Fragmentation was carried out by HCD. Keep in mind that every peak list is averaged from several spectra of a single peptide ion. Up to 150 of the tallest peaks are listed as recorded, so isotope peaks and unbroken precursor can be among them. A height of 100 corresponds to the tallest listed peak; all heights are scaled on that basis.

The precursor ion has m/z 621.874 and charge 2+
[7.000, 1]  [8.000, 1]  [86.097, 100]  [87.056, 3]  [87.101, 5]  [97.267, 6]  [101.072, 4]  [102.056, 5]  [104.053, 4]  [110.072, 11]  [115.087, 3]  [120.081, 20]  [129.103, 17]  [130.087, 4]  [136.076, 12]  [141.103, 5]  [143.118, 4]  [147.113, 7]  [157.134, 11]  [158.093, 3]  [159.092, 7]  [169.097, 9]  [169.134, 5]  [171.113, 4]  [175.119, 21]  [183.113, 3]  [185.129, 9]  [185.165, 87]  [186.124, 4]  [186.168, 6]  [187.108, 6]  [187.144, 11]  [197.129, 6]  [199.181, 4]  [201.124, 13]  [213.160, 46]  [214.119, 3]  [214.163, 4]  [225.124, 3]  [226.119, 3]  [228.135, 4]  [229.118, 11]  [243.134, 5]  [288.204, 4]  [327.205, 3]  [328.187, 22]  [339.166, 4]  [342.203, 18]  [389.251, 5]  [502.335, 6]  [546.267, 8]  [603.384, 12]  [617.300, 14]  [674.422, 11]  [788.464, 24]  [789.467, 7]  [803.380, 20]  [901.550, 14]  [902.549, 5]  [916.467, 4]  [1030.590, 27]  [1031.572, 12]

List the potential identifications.
IVELNATLTLR
ID confidence: secure, 99%

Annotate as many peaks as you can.
86.097 [immonium L/I] | 87.056 [immonium N] | 87.101 [immonium L/I M+1] | 102.056 [immonium E] | 158.093 [y1-NH3] | 175.119 [y1] | 185.165 [a2] | 186.168 [a2 M+1] | 201.124 [int VE-CO] | 213.160 [b2] | 214.163 [b2 M+1] | 225.124 [int EL-H2O] | 228.135 [int LN] | 229.118 [int VE] | 243.134 [int EL] | 288.204 [y2] | 342.203 [b3] | 389.251 [y3] | 502.335 [y4] | 603.384 [y5] | 674.422 [y6] | 788.464 [y7] | 789.467 [y7 M+1] | 901.550 [y8] | 902.549 [y8 M+1] | 1030.590 [y9]

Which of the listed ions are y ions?
y1, y2, y3, y4, y5, y6, y7, y8 and y9.